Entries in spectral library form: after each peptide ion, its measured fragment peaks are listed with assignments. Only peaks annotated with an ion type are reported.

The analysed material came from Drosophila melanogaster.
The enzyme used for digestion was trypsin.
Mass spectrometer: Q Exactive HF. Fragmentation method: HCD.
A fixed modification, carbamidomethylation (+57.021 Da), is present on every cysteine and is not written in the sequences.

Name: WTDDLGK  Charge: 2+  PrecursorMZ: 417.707
[
648.322[5] y6
547.275[9] y5
432.245[4] y4
409.190[4] parent-17^2+
332.110[7] int. TDD
317.219[16] y3
204.134[23] y2
186.124[3] y2-18
159.092[44] immonium W
147.113[9] y1
130.087[4] y1-17
129.102[13] y1-18
86.097[100] immonium L/I
84.082[10] immonium K-17
]
Certainty: fairly confident, 90%